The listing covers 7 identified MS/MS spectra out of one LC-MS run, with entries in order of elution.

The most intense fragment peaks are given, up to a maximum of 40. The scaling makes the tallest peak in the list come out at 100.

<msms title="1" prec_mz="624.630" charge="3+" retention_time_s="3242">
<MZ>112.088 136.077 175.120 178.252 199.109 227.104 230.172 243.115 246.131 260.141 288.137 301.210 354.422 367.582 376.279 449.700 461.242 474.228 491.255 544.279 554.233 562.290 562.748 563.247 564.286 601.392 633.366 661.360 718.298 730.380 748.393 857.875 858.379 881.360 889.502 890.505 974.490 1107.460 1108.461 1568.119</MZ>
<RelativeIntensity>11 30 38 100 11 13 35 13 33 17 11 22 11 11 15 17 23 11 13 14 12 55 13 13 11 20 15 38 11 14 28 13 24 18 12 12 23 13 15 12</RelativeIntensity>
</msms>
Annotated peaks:
ion	m/z
Imm-R-NH3	112.088
Imm-Y	136.077
y1	175.120
int. PE-CO	199.109
int. PE	227.104
intact tag	230.172
y3++	246.131
b1	301.210
y6++	449.700
b2	461.242
y3-NH3	474.228
y3	491.255
b3-H2O	544.279
y8-NH3++	554.233
b3	562.290
y8++	562.748
y8++ isotope	563.247
a4	633.366
b4	661.360
y5-NH3	718.298
b5-H2O	730.380
b5	748.393
y6-NH3	881.360
b7	974.490
y8-NH3	1107.460
y8-NH3 isotope	1108.461
Candidate peptides:
* (tmt)-AC(cam)TVSPEYEDC(cam)RR (confidence 99%)
Modifications: a TMT 6/10/11-plex tag on the N-terminus, carbamidomethylation on C2 and carbamidomethylation on C11
Precursor neutral mass: 1870.868 Da

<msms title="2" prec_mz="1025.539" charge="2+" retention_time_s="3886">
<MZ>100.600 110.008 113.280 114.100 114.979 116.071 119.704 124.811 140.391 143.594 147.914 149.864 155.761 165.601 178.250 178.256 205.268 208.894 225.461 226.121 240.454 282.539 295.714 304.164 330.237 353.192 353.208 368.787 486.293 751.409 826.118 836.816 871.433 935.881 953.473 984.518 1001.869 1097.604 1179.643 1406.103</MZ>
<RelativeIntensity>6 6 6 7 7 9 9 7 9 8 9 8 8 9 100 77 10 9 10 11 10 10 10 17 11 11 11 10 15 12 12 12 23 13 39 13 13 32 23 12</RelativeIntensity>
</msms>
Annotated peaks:
ion	m/z
y2	304.164
a1	330.237
b2	486.293
b4	751.409
y7	871.433
b6	953.473
y8	984.518
y9	1097.604
b8	1179.643
Candidate peptides:
* (tmt)-QQQHSDILPQVNEER (confidence 90%)
Modifications: a TMT 6/10/11-plex tag on the N-terminus
Precursor neutral mass: 2049.063 Da

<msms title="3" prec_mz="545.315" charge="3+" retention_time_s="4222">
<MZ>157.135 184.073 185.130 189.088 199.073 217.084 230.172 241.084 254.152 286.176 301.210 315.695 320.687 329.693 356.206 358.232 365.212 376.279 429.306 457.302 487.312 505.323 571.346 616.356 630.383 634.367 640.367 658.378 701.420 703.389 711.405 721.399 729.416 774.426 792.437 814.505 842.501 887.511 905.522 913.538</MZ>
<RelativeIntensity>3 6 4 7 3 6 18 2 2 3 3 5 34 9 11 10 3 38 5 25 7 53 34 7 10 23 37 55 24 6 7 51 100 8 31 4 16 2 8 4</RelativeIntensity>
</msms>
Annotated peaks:
ion	m/z
int. AL-CO	157.135
int. AL	185.130
int. SE-CO	189.088
int. SE-H2O	199.073
int. SE	217.084
intact tag	230.172
b1	301.210
b2	358.232
y1	376.279
a3	429.306
b3	457.302
y2-H2O	487.312
y2	505.323
b4	571.346
y3-H2O	616.356
a5	630.383
y3	634.367
b5-H2O	640.367
b5	658.378
a6	701.420
y4-H2O	703.389
b6-H2O	711.405
y4	721.399
b6	729.416
y5-H2O	774.426
y5	792.437
a7	814.505
b7	842.501
y6-H2O	887.511
y6	905.522
b8	913.538
Candidate peptides:
* (tmt)-AGVNSALASEEK(tmt) (confidence 99%)
Modifications: a TMT 6/10/11-plex tag on the N-terminus and a TMT 6/10/11-plex tag on K12
Precursor neutral mass: 1632.923 Da

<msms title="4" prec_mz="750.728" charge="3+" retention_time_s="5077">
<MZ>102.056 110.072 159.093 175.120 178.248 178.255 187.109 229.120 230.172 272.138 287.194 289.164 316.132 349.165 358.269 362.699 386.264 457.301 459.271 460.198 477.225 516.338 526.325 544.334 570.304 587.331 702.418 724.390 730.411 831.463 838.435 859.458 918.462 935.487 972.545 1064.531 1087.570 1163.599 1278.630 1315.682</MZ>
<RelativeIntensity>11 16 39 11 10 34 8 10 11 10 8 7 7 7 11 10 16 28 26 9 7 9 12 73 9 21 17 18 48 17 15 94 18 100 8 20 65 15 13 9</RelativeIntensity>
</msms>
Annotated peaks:
ion	m/z
Imm-E	102.056
Imm-H	110.072
Imm-W	159.093
y1	175.120
int. ID	229.120
intact tag	230.172
y2-NH3	272.138
b1	287.194
y2	289.164
int. WE	316.132
int. PNH	349.165
a2	358.269
y6++	362.699
b2	386.264
b3	457.301
y4	459.271
int. PNHQ	477.225
a4	516.338
b4-H2O	526.325
b4	544.334
y5-NH3	570.304
y5	587.331
a5	702.418
y6	724.390
b5	730.411
a6	831.463
y7	838.435
b6	859.458
y8-NH3	918.462
y8	935.487
b7	972.545
y9	1064.531
b8	1087.570
y10	1163.599
y11	1278.630
b10	1315.682
Candidate peptides:
* (tmt)-GVASWEIDVEPNHQGINR (confidence 99%)
Modifications: a TMT 6/10/11-plex tag on the N-terminus
Precursor neutral mass: 2249.162 Da

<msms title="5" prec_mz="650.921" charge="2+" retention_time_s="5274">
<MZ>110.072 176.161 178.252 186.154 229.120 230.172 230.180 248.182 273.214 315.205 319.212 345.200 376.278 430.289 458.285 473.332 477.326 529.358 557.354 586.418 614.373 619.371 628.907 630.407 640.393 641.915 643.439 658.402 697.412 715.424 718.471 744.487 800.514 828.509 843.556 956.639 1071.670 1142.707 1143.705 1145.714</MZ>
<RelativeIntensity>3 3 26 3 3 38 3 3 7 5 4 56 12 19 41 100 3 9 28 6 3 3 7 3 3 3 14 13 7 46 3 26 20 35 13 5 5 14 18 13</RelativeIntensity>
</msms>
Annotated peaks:
ion	m/z
intact tag	230.172
b1	345.200
y1	376.278
a2	430.289
b2	458.285
y2	473.332
a3	529.358
b3	557.354
y3	586.418
a4	630.407
b4-H2O	640.393
parent-H2O++	641.915
y4	643.439
b4	658.402
b5-H2O	697.412
b5	715.424
y5	744.487
a6	800.514
b6	828.509
y6	843.556
y7	956.639
Candidate peptides:
* (tmt)-DLVTGLPK(tmt) (confidence 99%)
Modifications: a TMT 6/10/11-plex tag on the N-terminus and a TMT 6/10/11-plex tag on K8
Precursor neutral mass: 1299.827 Da

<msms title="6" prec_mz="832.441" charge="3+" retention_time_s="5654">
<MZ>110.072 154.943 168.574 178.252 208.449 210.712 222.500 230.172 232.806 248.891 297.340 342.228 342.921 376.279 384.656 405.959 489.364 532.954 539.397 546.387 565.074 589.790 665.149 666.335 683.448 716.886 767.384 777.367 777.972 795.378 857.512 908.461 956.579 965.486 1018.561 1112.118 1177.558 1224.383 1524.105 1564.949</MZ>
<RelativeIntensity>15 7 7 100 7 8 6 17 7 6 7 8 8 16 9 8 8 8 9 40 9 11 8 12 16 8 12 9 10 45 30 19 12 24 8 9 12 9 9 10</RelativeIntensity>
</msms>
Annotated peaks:
ion	m/z
Imm-H	110.072
intact tag	230.172
y4++	342.228
y1	376.279
y2	489.364
y3	546.387
b4	666.335
y4	683.448
a5	767.384
b5-H2O	777.367
b5	795.378
y6	857.512
b6	908.461
y7	956.579
b7	965.486
Candidate peptides:
* (tmt)-SYGEELGM(ox)EVQAVSSHGLK(tmt) (confidence 99%)
Modifications: a TMT 6/10/11-plex tag on the N-terminus, oxidation on M8 and a TMT 6/10/11-plex tag on K19
Precursor neutral mass: 2494.301 Da

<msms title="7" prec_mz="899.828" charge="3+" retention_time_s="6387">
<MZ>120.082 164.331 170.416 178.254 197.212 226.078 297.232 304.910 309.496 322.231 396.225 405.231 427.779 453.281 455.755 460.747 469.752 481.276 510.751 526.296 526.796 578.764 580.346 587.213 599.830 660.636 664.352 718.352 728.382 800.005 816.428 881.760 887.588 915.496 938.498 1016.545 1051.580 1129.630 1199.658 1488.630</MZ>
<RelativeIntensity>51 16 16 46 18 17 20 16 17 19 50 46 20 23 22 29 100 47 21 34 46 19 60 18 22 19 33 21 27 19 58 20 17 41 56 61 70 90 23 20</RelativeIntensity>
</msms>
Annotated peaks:
ion	m/z
Imm-F	120.082
b6-H2O++	396.225
b6++	405.231
a2	453.281
b7-H2O++	460.747
b7++	469.752
b2	481.276
b8++	526.296
b3	580.346
b9++	599.830
b10++	664.352
b11++	728.382
y7	816.428
y8	915.496
b7	938.498
y9	1016.545
b8	1051.580
y10	1129.630
Candidate peptides:
* (tmt)-NHVAGTELFEQIITVEQSPVTR (confidence 99%)
Modifications: a TMT 6/10/11-plex tag on the N-terminus
Precursor neutral mass: 2696.462 Da

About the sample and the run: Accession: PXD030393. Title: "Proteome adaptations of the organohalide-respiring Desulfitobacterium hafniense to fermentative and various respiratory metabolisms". The sample analysed here came from Desulfitobacterium hafniense DCB-2. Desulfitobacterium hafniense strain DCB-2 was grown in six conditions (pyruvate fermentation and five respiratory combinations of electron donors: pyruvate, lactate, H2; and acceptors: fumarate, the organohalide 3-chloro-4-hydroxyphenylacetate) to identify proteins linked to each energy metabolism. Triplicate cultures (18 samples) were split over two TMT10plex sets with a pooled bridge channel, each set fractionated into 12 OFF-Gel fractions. Digested with trypsin. Spectra were recorded on Orbitrap Fusion Lumos using HCD fragmentation.